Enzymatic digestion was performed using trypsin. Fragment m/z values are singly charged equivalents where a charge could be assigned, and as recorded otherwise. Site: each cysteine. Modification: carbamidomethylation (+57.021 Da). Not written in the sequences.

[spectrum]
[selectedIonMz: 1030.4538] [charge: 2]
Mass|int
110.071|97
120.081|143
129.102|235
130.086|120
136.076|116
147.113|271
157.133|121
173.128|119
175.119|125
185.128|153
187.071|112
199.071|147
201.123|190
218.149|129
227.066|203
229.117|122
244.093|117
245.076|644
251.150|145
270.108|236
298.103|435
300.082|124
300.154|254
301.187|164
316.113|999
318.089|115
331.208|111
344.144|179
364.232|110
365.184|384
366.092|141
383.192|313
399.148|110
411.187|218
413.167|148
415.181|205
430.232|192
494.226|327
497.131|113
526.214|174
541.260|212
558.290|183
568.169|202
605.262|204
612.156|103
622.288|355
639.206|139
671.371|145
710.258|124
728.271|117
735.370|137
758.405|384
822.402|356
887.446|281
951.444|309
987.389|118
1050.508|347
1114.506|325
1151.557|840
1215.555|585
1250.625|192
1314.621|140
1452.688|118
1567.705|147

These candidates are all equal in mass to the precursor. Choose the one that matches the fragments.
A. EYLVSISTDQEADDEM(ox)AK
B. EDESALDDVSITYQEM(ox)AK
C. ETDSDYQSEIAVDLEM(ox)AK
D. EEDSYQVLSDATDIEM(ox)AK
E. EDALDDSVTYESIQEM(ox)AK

EDALDDSVTYESIQEM(ox)AK, choice E. For the b and y ions, the match counts are 4 for A, 6 for B, 4 for C, 4 for D and 13 for E.

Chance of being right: 0.99
Marked peaks: y1 = 147.113, y2 = 218.149, y3 = 365.184, y4 = 494.226, y5 = 622.288, y6 = 735.370, y7 = 822.402, y8 = 951.444, y9 = 1114.506, y10 = 1215.555, y11 = 1314.621, b2 = 245.076, b3 = 316.113, y1-18 = 129.102, y1-17 = 130.086, y2-17 = 201.123, y3-64 = 301.187, y4-64 = 430.232, y5-64 = 558.290, y5-17 = 605.262, y6-64 = 671.371, y7-64 = 758.405, y8-64 = 887.446, y9-64 = 1050.508, y10-64 = 1151.557, y11-64 = 1250.625, y13-64 = 1452.688, y14-64 = 1567.705, b2-18 = 227.066, b3-18 = 298.103, b4-18 = 411.187, b5-18 = 526.214, b7-18 = 728.271, AL-28 internal = 157.133, AL internal = 185.128, DA internal = 187.071, LD internal = 229.117, DAL internal = 300.154, LDD internal = 344.144, DALD internal = 415.181, Imm-Y = 136.076